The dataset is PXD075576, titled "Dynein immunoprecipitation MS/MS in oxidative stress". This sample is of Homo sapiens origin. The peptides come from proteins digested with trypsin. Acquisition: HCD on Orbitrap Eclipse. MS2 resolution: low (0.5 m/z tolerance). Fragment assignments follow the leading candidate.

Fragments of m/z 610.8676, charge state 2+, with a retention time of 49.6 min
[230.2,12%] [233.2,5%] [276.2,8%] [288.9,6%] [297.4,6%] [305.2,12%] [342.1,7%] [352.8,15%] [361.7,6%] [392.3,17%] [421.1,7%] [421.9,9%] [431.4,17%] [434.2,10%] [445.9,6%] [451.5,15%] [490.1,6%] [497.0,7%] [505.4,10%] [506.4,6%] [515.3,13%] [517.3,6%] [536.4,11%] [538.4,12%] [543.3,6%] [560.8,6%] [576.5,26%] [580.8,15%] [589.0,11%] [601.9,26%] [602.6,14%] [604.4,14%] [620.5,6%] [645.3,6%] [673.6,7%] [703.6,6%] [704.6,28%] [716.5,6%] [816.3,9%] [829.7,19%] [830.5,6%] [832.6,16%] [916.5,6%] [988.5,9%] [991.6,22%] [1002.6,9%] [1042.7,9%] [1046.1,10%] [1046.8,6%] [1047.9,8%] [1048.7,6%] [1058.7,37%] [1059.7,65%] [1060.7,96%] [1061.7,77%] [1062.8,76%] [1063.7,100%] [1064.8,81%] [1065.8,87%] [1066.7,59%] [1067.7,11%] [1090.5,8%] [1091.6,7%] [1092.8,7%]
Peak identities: y2 +TR at 276.2; y4 +QL at 517.3; y6 +AQ at 716.5; y7 +L at 829.7; b1 +(tmtpro)-S at 392.3; b2 +L at 505.4; b3 +A at 576.5; b4 +Q at 704.6; b5 +Q at 832.6; b7 +LT at 1046.8; prec-H2O^2+ at 601.9; y7 M+1 at 830.5
Sequences that fit:
  (tmtpro)-SLAQQLTR - 90%
Formula: C46[13C]7H94N14[15N]2O16
Theoretical neutral mass: 1219.7209 Da
Precursor error: -0.2 ppm
Explained intensity: 14%
Cleavages seen: 7 of 7
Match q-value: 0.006
Organism: Homo sapiens
Precursor neutral mass: 1219.721 Da